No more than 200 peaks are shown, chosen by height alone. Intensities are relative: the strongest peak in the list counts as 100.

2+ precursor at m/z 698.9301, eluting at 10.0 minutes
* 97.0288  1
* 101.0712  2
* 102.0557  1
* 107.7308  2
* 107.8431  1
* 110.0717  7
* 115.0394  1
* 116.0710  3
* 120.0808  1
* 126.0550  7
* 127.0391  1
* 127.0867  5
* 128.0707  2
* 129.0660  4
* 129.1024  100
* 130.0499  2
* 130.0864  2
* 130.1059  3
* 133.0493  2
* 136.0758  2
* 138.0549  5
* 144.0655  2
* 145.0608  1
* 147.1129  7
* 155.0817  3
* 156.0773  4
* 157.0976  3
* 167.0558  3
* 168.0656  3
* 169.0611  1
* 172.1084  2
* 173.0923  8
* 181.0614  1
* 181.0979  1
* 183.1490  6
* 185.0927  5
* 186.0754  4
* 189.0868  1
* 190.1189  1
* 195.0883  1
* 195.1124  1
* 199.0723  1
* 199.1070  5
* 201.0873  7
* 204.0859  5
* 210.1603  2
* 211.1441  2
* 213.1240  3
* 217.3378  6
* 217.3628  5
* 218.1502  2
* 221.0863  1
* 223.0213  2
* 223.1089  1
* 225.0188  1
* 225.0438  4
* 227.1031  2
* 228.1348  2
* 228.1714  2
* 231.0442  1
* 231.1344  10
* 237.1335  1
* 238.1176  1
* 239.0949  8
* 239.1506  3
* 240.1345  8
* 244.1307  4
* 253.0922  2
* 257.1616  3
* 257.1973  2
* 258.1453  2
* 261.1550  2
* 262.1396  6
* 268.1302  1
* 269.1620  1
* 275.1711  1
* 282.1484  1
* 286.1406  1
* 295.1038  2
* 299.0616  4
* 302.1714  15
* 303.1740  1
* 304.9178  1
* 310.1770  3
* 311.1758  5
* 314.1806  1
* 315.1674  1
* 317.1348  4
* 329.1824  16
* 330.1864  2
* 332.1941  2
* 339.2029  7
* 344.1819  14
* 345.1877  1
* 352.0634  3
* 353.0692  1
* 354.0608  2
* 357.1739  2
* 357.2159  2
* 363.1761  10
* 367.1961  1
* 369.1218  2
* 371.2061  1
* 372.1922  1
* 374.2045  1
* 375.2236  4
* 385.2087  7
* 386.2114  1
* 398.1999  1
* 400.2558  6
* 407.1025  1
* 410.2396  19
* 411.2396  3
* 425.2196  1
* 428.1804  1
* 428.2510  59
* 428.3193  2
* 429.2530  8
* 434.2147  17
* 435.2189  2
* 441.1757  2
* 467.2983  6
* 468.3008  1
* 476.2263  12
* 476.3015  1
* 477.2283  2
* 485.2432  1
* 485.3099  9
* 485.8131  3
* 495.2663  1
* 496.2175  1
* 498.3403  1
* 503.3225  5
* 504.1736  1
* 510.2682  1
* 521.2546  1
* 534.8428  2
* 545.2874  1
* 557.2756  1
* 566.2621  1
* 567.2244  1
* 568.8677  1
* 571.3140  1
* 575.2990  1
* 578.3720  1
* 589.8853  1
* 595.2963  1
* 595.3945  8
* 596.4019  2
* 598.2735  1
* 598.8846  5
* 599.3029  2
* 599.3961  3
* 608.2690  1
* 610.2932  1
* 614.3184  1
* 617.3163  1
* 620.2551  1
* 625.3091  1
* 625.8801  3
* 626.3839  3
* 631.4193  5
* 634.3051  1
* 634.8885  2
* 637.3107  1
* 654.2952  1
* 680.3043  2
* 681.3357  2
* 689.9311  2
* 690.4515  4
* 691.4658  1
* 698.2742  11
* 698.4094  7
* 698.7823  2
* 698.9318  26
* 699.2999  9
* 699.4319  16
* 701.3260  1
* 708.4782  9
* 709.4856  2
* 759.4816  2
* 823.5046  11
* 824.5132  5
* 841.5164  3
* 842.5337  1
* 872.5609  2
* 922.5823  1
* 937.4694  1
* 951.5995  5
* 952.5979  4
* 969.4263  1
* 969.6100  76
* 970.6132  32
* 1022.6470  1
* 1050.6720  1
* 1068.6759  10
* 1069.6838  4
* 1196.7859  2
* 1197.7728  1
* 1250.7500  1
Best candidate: AEKVPLQKKLDK
Assignment confidence: secure, 99%
Could also be: none
Mass error: +0.5 ppm | Cleavages seen: 10 of 11 | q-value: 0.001 | Measured neutral mass: 1395.846 Da | Stretches of unproven order: A1-E2
Peak annotations: 101.0712 immonium Q, 102.0557 immonium E, 129.1024 y(1)-H2O, 130.0864 y(1)-NH3, 130.1059 y(1)-H2O isotope, 147.1129 y(1), 173.0923 a(2), 201.0873 b(2), 244.1307 y(2)-H2O, 262.1396 y(2), 311.1758 b(3)-H2O, 329.1824 b(3), 330.1864 b(3) isotope, 339.2029 internal-PLQ, 357.2159 y(3)-H2O, 375.2236 y(3), 400.2558 a(4), 410.2396 b(4)-H2O, 411.2396 b(4)-H2O isotope, 428.2510 b(4), 429.2530 b(4) isotope, 467.2983 internal-PLQK, 468.3008 internal-PLQK isotope, 476.3015 y(8)-H2O 2+, 485.3099 y(8) 2+, 485.8131 y(8) 2+ isotope, 498.3403 internal-LQKK, 503.3225 y(4), 534.8428 y(9) 2+, 589.8853 y(10)-H2O 2+, 595.3945 internal-PLQKK, 596.4019 internal-PLQKK isotope, 598.8846 y(10) 2+, 625.8801 b(11) 2+, 626.3839 b(11) 2+ isotope, 631.4193 y(5), 689.9311 prec-H2O 2+, 698.9318 prec 2+, 699.4319 prec 2+ isotope, 708.4782 internal-PLQKKL, 709.4856 internal-PLQKKL isotope, 759.4816 y(6), 872.5609 y(7), 951.5995 y(8)-H2O, 952.5979 y(8)-H2O isotope, 969.6100 y(8), 970.6132 y(8) isotope, 1022.6470 b(9), 1050.6720 y(9)-H2O, 1068.6759 y(9), 1069.6838 y(9) isotope, 1196.7859 y(10), 1250.7500 b(11)

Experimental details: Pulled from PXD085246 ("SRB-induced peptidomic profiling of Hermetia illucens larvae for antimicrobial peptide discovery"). The sample is from Hermetia illucens. Whole larvae collected 24 h after injection were ground in liquid nitrogen and lysed in 8 M urea with protease inhibitor, sonicated and centrifuged; peptides were collected by ultrafiltration and analysed by EASY-nLC 1200 nanoLC-MS/MS on a Q Exactive HF-X. Experimental condition: material: whole larvae; time: fifth-instar larvae, 24 h after challenge; treatment: untreated control; extract: 8 M urea lysate, ultrafiltration filtrate (peptides). There was no protease digestion in this experiment. Mass spectrometer: Q Exactive HF-X. Fragmentation method: HCD.